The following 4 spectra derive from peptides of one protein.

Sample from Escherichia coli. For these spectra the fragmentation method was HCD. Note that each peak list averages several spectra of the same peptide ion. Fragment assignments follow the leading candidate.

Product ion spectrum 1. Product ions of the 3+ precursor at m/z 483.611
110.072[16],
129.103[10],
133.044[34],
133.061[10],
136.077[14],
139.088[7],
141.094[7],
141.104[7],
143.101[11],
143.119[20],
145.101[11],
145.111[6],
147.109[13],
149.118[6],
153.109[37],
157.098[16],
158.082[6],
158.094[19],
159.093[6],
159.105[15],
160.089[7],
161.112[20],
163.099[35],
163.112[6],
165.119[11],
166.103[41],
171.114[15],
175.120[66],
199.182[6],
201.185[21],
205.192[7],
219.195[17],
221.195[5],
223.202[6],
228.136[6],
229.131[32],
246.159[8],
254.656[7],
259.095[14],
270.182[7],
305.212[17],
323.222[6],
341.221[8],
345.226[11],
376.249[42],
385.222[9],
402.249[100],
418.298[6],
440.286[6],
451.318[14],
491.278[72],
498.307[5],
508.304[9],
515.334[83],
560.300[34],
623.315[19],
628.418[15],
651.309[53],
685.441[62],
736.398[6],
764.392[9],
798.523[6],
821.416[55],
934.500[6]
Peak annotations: 129.103 int. GV-CO, 133.044 imm(C(cam)), 143.119 int. LG-CO, 157.098 int. GV, 158.094 y_1-NH3+, 171.114 int. LG, 175.120 y_1+, 228.136 int. GVA, 229.131 y_2-NH3+, 246.159 y_2+, 270.182 int. IGV, 305.212 cleaved tag, 341.221 int. GIIG, 345.226 y_3+, 376.249 b_1+, 385.222 y_4-NH3+, 402.249 y_4+, 491.278 b_2+, 498.307 y_5-NH3+, 515.334 y_5+, 623.315 a_3+, 628.418 y_6+, 651.309 b_3+, 685.441 y_7+, 736.398 a_4+, 764.392 b_4+, 798.523 y_8+, 821.416 b_5+, 934.500 b_6+
Top candidate: (itraq8)-ADC(cam)LGIIGVAR
Confidence: 0.99

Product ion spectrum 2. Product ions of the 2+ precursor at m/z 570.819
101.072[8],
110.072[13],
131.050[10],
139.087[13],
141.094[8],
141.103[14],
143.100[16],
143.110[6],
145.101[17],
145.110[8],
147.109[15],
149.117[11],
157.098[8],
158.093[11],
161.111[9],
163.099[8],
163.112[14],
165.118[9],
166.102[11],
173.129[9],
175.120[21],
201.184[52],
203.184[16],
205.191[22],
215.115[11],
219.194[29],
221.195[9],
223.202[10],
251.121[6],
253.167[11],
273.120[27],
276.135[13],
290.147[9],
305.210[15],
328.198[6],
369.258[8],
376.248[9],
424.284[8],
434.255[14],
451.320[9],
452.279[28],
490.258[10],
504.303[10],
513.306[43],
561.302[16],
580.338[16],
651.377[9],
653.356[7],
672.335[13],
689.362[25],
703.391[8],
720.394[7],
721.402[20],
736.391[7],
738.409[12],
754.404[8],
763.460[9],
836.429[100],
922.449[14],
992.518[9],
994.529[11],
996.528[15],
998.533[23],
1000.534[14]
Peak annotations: 101.072 imm(Q), 273.120 y_2-NH3+, 290.147 y_2+, 305.210 cleaved tag, 424.284 a_1+, 452.279 b_1+, 490.258 y_4+, 504.303 b_6++, 561.302 y_5+, 580.338 b_2+, 651.377 b_3+, 672.335 y_6-NH3+, 689.362 y_6+, 720.394 b_4-H2O+, 721.402 b_4-NH3+, 738.409 b_4+
Top candidate: (itraq8)-FQASLRD
Confidence: 0.99

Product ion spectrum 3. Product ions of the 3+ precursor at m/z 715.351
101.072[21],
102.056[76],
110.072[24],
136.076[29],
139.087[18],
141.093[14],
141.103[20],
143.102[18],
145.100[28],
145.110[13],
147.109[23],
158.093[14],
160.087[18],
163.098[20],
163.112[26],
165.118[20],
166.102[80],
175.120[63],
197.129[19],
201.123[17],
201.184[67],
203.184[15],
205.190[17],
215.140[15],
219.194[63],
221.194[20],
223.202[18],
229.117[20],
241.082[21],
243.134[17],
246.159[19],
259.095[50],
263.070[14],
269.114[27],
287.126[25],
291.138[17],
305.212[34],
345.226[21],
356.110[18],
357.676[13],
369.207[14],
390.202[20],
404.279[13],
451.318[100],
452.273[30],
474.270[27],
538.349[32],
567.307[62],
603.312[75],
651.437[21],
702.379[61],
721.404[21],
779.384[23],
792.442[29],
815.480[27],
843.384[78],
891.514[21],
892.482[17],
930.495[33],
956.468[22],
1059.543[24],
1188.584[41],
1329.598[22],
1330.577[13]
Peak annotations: 102.056 imm(E), 158.093 y_1-NH3+, 175.120 y_1+, 229.117 y_4-NH3++, 246.159 y_2+, 305.212 cleaved tag, 345.226 y_3+, 452.273 b_1+, 474.270 y_4+, 567.307 b_2+, 603.312 y_5+, 702.379 y_6+, 779.384 b_4-CH4SO+, 815.480 y_7+, 843.384 b_4+, 892.482 b_5-CH4SO+, 930.495 y_8+, 956.468 b_5+, 1059.543 y_9+, 1188.584 y_10+, 1329.598 b_8+
Top candidate: (itraq8)-FDM(ox)EIEEDLVEEVAR
Confidence: 0.99

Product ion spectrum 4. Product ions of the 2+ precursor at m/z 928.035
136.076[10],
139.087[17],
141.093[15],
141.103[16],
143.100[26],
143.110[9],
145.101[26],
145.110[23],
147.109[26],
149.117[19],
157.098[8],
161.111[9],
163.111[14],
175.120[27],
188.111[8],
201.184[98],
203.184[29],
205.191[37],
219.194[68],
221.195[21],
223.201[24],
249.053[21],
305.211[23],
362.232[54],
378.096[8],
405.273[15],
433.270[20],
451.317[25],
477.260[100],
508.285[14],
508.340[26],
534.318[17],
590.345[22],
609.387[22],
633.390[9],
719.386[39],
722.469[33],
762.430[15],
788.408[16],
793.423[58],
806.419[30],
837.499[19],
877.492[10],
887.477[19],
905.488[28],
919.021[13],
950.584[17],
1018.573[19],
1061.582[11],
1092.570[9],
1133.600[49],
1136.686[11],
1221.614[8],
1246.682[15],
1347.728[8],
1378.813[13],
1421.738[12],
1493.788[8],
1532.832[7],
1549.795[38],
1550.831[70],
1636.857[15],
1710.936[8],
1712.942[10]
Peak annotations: 305.211 cleaved tag, 362.232 b_1+, 451.317 y_1+, 477.260 b_2+, 508.340 y_2+, 590.345 b_3+, 609.387 y_3+, 719.386 b_4+, 722.469 y_4+, 788.408 b_5-H2O+, 806.419 b_5+, 837.499 y_5+, 877.492 a_6+, 887.477 b_6-H2O+, 905.488 b_6+, 919.021 parent-H2O++, 950.584 y_6+, 1018.573 b_7+, 1133.600 b_8+, 1136.686 y_8+, 1246.682 b_9+, 1347.728 b_10+, 1378.813 y_10+
Top candidate: (itraq8)-GDLESVLDLTGK(itraq8)
Confidence: 0.99

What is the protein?
Phenylalanine--tRNA ligase beta subunit (pheT, P07395).

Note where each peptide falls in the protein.
ADCLGIIGVAR (167-177), FDMEIEEDLVEEVAR (453-467), GDLESVLDLTGK (619-630), FQASLRD (789-795).

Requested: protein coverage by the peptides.
They cover 6% of the protein, 45 of its 795 residues.